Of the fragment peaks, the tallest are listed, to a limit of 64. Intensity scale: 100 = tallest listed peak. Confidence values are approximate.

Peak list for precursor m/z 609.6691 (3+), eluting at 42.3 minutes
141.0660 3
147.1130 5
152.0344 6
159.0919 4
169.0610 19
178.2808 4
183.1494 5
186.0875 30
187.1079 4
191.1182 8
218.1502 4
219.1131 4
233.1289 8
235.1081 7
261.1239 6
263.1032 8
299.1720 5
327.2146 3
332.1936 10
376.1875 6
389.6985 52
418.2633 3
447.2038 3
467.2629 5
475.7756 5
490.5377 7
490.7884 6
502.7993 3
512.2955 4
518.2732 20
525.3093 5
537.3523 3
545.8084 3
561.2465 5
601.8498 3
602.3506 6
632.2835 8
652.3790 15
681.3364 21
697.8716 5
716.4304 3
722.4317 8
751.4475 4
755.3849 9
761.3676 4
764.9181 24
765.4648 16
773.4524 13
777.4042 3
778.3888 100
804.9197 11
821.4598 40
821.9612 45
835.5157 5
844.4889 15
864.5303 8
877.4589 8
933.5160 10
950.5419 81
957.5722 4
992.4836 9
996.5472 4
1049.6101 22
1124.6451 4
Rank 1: GQLGRPILDVPYWNAK
Chance of being right: 0.99
Modified residues: none
Formula: C85H131N23O22
Monoisotopic mass: 1825.9839 Da
Matched intensity: 75%
Cleavages seen: 12 of 15
Protein match: E3 ubiquitin-protein ligase MYCBP2 (MYCBP2, O75592)
Residues: 1021-1036
Taxon: Homo sapiens
Observed mass: 1825.985 Da
Fragment assignments:
141.0660 3 ?
147.1130 5 y1
152.0344 6 ?
159.0919 4 Imm-W
169.0610 19 b2-NH3
178.2808 4 ?
183.1494 5 ?
186.0875 30 b2
187.1079 4 ?
191.1182 8 ?
218.1502 4 y2
219.1131 4 ?
233.1289 8 PY-CO internal
235.1081 7 ?
261.1239 6 PY internal
263.1032 8 ?
299.1720 5 b3
327.2146 3 LGR internal
332.1936 10 y3
376.1875 6 ?
389.6985 52 y6 2+
418.2633 3 b8 2+
447.2038 3 PYW internal
467.2629 5 b9-NH3 2+
475.7756 5 b9 2+
490.5377 7 ?
490.7884 6 ?
502.7993 3 ?
512.2955 4 b5
518.2732 20 y4
525.3093 5 b10 2+
537.3523 3 ?
545.8084 3 ?
561.2465 5 PYWN internal
601.8498 3 ?
602.3506 6 ?
632.2835 8 PYWNA internal
652.3790 15 ?
681.3364 21 y5
697.8716 5 ?
716.4304 3 ?
722.4317 8 b7
751.4475 4 ?
755.3849 9 ?
761.3676 4 y6-NH3
764.9181 24 y13 2+
765.4648 16 ?
773.4524 13 ?
777.4042 3 ?
778.3888 100 y6
804.9197 11 ?
821.4598 40 y14 2+
821.9612 45 y14 2+ isotope
835.5157 5 b8
844.4889 15 ?
864.5303 8 ?
877.4589 8 y7
933.5160 10 b9-NH3
950.5419 81 b9
957.5722 4 ?
992.4836 9 y8
996.5472 4 ?
1049.6101 22 b10
1124.6451 4 ?

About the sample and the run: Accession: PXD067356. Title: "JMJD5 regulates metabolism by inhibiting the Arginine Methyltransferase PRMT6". The study covers Homo sapiens and Mus musculus. Protein cleavage by trypsin. MS2 spectra: HCD, acquired on Orbitrap Fusion Lumos.